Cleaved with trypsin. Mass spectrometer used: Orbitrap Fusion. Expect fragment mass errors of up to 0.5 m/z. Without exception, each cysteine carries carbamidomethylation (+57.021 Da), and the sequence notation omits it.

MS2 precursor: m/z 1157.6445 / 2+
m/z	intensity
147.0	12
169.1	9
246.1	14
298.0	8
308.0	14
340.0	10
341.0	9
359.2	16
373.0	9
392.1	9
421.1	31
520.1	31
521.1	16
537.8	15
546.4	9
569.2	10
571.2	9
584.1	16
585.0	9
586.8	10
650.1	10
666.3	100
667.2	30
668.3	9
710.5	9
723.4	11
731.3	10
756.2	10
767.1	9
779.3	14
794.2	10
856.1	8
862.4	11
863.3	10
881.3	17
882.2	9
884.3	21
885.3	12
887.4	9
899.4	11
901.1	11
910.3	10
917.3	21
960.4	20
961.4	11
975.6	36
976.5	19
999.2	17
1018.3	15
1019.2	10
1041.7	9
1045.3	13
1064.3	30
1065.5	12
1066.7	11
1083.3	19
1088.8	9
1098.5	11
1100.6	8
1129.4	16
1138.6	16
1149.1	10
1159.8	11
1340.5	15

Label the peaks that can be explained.
y1 = 147.0 | y2 = 246.1 | y3 = 359.2 | y5 = 569.2 | y6 = 666.3 | y7 = 779.3 | y9 = 975.6 | y19²⁺ = 1100.6 | b4 = 520.1 | b6 = 756.2 | b7 = 884.3 | b8 = 999.2 | b3-H2O = 373.0 | y6 isotope = 667.2 | b7 isotope = 885.3 | y9 isotope = 976.5

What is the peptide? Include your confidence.
NFEEVHQDLNIPVLPPLLVK (prob. 0.99)

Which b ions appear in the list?
b4, b6, b7 and b8.

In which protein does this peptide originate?
LD45860p (REG, Q9V3P3, Drosophila melanogaster), residues 48 to 67.